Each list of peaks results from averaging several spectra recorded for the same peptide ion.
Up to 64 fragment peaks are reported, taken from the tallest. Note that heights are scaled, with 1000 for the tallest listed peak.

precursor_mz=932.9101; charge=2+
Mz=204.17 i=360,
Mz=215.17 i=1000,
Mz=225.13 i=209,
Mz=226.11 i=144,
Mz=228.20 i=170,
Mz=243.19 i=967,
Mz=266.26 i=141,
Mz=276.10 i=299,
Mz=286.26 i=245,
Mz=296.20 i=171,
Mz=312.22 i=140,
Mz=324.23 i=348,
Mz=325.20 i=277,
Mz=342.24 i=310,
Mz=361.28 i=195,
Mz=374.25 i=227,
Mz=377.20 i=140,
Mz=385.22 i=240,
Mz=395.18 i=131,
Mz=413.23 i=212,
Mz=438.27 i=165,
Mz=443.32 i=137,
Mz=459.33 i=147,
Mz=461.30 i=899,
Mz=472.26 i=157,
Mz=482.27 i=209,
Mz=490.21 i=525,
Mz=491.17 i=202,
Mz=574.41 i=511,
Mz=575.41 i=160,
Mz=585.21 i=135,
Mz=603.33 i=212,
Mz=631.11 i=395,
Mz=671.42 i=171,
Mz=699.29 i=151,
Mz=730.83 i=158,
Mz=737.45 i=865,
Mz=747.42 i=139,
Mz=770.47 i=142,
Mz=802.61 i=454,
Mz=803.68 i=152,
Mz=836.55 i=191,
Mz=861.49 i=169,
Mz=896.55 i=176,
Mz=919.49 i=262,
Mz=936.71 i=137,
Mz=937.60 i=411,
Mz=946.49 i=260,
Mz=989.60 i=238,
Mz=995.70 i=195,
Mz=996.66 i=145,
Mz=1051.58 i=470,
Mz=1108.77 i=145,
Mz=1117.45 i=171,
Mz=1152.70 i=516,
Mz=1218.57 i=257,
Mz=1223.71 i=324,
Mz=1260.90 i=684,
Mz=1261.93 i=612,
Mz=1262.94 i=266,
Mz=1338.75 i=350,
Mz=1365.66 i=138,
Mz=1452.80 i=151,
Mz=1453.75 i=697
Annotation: 490.21 y4, 1218.57 y10, 385.22 a4, 989.60 y8, 413.23 b4, 482.27 b5-H2O, 491.17 y4 13C, 361.28 y3, 1117.45 y9, 861.49 y7, 472.26 a5 or y4-H2O, 1452.80 y12, 747.42 y6, 1365.66 y11, 395.18 b4-H2O
Proposed peptide: Q(-17.03)GMISFTQQNEQEADR
Reliability: 85%
Bonds covered: 9 of 15
Protein match: Beta-barrel assembly-enhancing protease (bepA, P66948)
Species: Escherichia coli
Order not fixed by the main ion series: Q1-I4, E11-Q12, A14-R16

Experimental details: Taxonomy: Escherichia coli. Tandem mass spectra were obtained by HCD. MS2 resolution: low (0.5 m/z tolerance).